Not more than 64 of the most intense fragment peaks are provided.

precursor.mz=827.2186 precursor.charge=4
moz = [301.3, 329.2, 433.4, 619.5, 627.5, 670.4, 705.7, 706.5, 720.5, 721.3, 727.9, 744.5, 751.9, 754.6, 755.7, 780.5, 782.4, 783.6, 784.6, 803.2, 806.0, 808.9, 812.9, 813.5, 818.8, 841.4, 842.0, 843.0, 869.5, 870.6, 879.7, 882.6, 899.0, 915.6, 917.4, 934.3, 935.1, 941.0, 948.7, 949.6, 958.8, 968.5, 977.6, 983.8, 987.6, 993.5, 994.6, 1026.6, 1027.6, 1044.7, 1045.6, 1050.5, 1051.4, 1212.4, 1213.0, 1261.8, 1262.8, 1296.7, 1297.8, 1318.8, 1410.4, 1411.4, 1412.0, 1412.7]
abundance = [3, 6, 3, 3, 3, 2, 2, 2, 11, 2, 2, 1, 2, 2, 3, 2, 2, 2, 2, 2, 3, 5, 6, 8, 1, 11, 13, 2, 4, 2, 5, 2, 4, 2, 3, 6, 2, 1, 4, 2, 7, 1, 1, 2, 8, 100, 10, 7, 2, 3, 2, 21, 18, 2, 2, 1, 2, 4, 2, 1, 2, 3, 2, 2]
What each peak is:
y2 433.4
y4 619.5
y9²⁺ 627.5
y11²⁺ 720.5
y13²⁺ 841.4
y14²⁺ 899.0
y15²⁺ 948.7
y18³⁺ 808.9
y20³⁺ 879.7
y21³⁺ 917.4
y23³⁺ 993.5
b1 329.2
b4 670.4
b5 783.6
b13²⁺ 934.3
a1 301.3
y23-H2O³⁺ or y23-NH3³⁺ 987.6
Candidate: [TMT6plex]-VPMILVGNK[TMT6plex]VDLEGEREVSYGEGK[TMT6plex]
Probability: 0.99
Could also be: none found
Theoretical neutral mass: 3304.8309 Da; Mass error: +4.3 ppm; Matched intensity: 51%; Source protein: Ras-related protein Rap-2b (Rap2b, P61226); Residues: 109-132; Protein's organism: Mus musculus; Precursor neutral mass: 3304.845 Da

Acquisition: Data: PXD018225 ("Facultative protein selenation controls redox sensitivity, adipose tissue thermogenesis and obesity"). This one is from Mus musculus. Digestion protease: trypsin. Measured on LTQ Orbitrap Velos (CID). Low-resolution MS/MS; allow 0.5 m/z on fragment masses.